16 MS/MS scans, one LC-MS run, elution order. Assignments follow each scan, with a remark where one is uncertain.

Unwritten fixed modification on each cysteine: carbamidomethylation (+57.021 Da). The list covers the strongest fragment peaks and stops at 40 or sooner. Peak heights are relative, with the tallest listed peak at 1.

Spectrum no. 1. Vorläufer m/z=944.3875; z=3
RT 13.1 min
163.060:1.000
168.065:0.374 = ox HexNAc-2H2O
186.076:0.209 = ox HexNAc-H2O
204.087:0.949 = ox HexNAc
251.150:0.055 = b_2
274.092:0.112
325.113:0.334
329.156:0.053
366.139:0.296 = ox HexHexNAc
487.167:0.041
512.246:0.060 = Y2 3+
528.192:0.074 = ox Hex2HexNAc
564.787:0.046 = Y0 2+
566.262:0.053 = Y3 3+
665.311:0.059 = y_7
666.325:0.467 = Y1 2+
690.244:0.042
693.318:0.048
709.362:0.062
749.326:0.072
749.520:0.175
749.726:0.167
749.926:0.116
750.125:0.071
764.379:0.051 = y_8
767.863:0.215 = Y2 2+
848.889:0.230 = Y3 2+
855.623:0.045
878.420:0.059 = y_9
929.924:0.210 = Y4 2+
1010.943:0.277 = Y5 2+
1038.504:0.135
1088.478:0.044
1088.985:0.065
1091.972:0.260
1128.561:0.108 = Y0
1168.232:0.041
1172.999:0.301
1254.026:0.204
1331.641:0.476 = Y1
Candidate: IHNVTASDSGK with an N-glycan of about 1703 Da, composition not settled
Conf.: strong, 90%

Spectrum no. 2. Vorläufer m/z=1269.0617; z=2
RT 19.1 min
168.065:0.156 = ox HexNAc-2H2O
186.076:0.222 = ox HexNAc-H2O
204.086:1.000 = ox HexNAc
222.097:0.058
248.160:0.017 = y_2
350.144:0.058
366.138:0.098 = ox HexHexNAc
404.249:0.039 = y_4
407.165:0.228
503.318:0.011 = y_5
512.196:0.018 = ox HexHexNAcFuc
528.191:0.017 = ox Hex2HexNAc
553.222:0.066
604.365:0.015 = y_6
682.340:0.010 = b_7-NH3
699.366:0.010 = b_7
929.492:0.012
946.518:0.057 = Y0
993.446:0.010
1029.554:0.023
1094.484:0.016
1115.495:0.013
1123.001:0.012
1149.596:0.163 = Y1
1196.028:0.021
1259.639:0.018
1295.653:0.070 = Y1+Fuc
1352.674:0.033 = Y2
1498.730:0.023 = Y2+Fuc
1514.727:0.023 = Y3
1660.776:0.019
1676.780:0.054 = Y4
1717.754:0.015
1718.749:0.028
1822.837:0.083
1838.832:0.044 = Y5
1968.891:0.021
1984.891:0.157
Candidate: LNDTVGVTK plus an N-glycan near 1591 Da; its composition is open
Conf.: strong, 90%

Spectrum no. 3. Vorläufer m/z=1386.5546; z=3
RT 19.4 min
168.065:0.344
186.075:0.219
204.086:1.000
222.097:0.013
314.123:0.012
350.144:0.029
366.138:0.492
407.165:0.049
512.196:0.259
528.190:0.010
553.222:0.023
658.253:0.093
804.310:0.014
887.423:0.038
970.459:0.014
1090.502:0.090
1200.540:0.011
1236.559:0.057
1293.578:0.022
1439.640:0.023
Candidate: none found

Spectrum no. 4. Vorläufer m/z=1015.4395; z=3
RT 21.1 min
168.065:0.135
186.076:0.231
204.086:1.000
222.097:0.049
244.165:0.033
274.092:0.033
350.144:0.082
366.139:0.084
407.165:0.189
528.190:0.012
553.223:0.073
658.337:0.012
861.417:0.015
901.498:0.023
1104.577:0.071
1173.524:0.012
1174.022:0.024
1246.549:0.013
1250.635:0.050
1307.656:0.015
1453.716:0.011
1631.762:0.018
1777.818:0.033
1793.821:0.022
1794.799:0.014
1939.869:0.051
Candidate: not identified

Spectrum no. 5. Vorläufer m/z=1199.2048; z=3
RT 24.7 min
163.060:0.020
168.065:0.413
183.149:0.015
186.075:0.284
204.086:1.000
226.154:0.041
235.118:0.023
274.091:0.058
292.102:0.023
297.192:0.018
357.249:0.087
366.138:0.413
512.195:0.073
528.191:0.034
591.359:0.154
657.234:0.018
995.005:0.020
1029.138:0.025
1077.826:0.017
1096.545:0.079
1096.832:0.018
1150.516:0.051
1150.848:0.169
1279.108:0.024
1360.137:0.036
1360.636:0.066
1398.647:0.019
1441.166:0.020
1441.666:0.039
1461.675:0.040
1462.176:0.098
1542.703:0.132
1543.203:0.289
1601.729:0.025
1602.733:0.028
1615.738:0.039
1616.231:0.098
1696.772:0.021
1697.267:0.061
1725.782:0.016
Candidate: unassigned

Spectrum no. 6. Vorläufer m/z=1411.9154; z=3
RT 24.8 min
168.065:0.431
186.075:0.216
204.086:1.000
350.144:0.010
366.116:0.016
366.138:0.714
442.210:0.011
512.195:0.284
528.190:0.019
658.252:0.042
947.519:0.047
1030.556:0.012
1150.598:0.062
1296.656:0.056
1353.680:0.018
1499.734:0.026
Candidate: not identified

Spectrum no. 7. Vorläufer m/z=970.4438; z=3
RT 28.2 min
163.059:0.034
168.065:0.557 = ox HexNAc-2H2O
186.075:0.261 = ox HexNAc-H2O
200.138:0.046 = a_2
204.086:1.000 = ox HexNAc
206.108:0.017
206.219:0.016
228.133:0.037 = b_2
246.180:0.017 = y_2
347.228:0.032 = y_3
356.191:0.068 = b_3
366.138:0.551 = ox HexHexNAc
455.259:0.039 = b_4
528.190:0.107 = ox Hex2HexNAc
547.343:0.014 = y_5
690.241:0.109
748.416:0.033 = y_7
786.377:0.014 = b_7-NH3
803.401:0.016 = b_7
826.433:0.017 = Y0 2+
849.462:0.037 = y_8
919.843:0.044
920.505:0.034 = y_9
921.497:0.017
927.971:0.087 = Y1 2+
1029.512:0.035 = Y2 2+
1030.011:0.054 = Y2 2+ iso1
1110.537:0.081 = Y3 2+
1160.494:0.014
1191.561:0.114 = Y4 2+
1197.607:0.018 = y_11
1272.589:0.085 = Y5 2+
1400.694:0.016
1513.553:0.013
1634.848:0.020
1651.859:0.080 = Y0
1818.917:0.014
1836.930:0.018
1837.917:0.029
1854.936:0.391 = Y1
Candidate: NLQVYN(HexNAc3Hex4)ATSNSLTVK
Conf.: strong, 90%
Mods: an N-glycan of composition HexNAc3Hex4 on N6; Calculated mass: 2908.3071 Da

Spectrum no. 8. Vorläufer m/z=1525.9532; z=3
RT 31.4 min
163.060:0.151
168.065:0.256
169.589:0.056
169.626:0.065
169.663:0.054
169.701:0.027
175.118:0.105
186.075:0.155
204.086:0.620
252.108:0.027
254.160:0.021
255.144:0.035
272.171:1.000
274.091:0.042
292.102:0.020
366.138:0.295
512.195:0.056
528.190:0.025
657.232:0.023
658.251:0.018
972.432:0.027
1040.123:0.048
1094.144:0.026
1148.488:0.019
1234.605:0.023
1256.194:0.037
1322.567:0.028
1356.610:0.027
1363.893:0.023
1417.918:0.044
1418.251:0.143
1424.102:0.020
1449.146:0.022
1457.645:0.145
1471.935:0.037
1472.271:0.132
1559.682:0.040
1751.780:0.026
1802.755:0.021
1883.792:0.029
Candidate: no peptide assigned

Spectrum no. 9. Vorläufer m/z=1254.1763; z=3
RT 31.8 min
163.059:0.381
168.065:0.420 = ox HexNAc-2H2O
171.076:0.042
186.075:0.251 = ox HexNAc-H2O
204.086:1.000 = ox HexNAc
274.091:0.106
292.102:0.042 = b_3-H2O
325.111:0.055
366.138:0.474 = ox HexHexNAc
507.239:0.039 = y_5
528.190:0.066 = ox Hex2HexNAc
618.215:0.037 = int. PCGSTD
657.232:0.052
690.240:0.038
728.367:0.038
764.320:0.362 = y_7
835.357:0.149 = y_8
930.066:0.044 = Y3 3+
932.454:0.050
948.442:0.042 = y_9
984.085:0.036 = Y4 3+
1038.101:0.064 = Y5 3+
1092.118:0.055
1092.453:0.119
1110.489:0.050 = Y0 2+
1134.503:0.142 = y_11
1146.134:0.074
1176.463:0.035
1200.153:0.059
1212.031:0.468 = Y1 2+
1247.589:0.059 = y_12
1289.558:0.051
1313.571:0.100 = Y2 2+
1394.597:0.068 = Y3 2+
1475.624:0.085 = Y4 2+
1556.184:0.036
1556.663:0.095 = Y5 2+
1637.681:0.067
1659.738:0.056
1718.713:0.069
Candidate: GDHNDSYALLGELAPCGSTDK carrying about 1541 Da of N-glycan of unsettled composition
Conf.: strong, 90%

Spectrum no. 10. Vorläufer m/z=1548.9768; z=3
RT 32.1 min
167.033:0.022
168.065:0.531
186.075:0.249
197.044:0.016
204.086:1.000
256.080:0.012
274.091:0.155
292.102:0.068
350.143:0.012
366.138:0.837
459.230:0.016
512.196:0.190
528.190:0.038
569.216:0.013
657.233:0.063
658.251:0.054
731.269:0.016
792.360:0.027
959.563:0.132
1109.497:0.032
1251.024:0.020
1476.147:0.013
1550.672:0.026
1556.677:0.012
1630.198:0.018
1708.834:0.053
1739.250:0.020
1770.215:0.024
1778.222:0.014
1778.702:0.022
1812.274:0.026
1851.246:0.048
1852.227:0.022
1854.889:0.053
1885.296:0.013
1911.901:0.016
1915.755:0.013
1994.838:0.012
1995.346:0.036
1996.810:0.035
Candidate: unidentified

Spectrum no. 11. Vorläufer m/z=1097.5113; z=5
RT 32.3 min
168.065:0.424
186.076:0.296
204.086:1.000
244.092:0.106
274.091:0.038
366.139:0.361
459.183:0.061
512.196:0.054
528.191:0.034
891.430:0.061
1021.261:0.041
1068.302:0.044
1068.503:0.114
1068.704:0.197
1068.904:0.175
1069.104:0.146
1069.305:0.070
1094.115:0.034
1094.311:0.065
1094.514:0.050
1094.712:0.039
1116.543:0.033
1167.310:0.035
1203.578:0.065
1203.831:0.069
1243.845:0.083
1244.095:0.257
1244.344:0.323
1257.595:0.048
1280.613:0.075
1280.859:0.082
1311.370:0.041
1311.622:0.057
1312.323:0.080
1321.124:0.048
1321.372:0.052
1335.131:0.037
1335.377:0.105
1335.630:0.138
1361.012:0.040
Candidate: unknown

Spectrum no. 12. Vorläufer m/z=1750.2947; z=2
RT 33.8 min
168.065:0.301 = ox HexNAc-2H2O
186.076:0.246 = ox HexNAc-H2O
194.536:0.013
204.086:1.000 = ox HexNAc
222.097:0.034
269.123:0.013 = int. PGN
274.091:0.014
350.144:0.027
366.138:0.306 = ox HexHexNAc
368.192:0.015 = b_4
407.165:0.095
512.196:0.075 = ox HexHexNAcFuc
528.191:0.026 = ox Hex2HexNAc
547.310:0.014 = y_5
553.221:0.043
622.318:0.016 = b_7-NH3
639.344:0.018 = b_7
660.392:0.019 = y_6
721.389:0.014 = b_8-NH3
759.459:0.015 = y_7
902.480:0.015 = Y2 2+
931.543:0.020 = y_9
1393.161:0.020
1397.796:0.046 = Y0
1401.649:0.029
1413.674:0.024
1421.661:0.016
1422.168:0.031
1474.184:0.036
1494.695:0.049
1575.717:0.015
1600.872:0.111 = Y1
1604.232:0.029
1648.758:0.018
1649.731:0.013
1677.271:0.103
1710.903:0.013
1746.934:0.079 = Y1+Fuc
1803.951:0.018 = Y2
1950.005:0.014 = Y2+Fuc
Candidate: VPGNVTAVLGETLK carrying about 2102 Da of N-glycan of unsettled composition
Conf.: strong, 90%

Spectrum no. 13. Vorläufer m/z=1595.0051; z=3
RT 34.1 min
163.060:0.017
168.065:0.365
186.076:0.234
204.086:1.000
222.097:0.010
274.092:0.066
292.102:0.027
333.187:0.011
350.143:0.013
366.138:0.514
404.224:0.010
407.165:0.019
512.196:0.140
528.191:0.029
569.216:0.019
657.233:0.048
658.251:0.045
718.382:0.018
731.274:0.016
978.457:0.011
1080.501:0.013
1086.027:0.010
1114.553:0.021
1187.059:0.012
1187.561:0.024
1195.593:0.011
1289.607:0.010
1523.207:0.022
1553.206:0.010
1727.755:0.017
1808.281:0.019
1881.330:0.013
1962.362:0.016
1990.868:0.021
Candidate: unidentified

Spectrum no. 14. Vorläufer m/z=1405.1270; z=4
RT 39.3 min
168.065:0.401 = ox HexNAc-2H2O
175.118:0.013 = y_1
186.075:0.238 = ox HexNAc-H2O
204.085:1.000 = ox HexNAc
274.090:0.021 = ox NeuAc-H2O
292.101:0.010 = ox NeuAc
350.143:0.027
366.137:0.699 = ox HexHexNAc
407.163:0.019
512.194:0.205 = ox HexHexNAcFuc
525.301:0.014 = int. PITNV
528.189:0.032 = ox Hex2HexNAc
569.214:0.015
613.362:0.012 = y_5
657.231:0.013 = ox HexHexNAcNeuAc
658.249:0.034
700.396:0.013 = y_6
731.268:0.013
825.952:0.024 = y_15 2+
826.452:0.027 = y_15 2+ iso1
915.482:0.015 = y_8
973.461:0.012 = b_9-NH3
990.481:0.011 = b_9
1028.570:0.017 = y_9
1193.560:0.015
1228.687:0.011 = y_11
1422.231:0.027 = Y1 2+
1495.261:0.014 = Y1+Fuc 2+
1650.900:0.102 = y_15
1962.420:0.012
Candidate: SNYTPITNVPPEVTVLTNSPVELR carrying about 2977 Da of N-glycan of unsettled composition
Conf.: strong, 90%

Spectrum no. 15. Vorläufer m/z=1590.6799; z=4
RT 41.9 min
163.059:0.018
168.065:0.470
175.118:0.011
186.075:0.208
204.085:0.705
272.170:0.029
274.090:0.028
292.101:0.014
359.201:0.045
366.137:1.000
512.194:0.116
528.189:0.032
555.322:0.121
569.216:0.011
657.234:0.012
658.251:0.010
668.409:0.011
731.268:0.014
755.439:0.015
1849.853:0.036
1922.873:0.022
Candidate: no reliable match

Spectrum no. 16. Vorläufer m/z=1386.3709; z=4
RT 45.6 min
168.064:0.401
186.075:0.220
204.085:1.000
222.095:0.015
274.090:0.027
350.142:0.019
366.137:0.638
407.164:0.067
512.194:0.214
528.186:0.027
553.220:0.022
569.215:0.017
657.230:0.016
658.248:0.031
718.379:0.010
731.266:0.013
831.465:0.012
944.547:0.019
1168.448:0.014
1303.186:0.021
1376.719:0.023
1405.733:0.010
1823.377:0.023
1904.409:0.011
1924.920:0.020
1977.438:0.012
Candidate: none found

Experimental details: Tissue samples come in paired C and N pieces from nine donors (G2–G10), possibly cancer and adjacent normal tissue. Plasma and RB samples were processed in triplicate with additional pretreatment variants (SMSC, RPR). The proteins were cleaved with trypsin. The data were collected using HCD fragmentation.